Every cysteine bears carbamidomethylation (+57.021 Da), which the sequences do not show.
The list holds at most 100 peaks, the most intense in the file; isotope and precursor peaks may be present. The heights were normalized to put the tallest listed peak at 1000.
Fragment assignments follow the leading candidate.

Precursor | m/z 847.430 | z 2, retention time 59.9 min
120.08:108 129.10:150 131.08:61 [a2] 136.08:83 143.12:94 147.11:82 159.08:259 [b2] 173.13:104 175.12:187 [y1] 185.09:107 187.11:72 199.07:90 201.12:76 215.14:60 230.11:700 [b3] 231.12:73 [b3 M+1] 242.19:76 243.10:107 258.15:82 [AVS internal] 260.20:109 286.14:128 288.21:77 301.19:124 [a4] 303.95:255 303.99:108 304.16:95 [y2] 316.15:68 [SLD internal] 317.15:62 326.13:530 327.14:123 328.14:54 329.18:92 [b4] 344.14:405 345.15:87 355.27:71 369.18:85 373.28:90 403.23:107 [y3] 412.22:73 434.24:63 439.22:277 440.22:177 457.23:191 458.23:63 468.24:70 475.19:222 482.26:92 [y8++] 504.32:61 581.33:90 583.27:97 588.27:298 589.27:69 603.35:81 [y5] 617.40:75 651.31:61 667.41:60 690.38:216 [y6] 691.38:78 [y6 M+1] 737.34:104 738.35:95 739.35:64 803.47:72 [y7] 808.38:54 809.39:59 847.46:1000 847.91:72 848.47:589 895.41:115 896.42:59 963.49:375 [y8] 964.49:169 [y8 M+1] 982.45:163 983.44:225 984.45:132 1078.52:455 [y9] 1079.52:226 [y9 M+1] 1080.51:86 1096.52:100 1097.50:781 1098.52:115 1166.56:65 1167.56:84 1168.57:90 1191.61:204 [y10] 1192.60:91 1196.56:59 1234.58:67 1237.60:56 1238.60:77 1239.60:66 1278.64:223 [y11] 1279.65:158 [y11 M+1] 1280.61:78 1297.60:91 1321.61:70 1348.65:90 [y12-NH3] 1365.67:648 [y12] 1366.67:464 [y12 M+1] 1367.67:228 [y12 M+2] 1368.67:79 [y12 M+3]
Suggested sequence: SAAVSSLDCLSSIVER
Probability correct: 0.99
PTMs: only the fixed ones; Elemental formula: C69H120N20O27S; Theoretical neutral mass: 1692.8352 Da; Species: Homo sapiens; Neutral mass: 1692.845 Da; Stretches of unproven order: S1-A2, S12-I13

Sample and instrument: Sample: Homo sapiens. Sample details: run type: blank. Digest: trypsin. Instrument = Q Exactive HF; fragmentation = HCD.